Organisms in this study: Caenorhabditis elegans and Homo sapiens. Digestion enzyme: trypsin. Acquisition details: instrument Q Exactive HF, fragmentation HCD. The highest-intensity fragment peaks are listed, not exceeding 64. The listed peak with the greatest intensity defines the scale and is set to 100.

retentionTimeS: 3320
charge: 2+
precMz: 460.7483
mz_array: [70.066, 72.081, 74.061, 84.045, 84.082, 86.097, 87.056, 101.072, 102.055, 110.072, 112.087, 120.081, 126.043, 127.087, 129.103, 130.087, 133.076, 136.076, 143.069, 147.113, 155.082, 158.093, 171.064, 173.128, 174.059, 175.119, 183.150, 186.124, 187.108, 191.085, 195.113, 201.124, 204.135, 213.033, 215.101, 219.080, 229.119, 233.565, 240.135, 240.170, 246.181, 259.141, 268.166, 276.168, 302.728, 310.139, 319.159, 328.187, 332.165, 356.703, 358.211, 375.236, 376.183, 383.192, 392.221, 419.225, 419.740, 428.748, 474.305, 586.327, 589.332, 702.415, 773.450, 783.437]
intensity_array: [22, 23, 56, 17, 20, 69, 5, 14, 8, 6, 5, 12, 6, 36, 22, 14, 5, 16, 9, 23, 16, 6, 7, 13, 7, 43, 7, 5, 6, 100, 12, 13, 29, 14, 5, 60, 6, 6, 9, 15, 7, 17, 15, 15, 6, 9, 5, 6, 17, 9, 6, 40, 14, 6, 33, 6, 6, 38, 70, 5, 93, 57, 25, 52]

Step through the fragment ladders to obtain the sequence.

The precursor is at m/z 460.7483, its charge is 2+, and its neutral mass is 919.482 Da.

y-ion series, C-terminus onward, starting at 19.018 (water plus a proton):
y1 175.119: +156.101 = R
y2 276.168: +101.049 = T
y3 375.236: +99.068 = V
y4 474.305: +99.069 = V
y5 589.332: +115.027 = D
y6 702.415: +113.083 = L/I
y7 773.450: +71.035 = A
Difference between MH+ and the last y ion: 147.04 = M(+15.99)

The b-ion series, read from the N-terminus, with a start of 1.007 (one proton):
b2 219.080: +218.073 = possibly A + M(+15.99), or M + S
b3 332.165: +113.085 = L/I

The spectrum matches M[Oxidation]ALDVVTR, whose calculated mass is 919.480 Da. The steps do not tell L from I, so the letters chosen there are not shown by the ladders.

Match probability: 99%
Assignments: Imm-V 72.081, Imm-T 74.061, Imm-L/I 86.097, Imm-R-NH3 112.087, b(2)-CH4SO 155.082, y(1)-NH3 158.093, int(VT-CO) 173.128, y(1) 175.119, int(DV-CO) 187.108, a(2) 191.085, int(VT) 201.124, int(DV) 215.101, b(2) 219.080, int(LD) 229.119, y(2)-NH3 259.141, b(3)-CH4SO 268.166, y(2) 276.168, int(LDV) 328.187, b(3) 332.165, y(3)-NH3 358.211, y(3) 375.236, b(4)-CH4SO 383.192, parent-CH4SO++ 428.748, y(4) 474.305, y(5) 589.332, y(6) 702.415, y(7) 773.450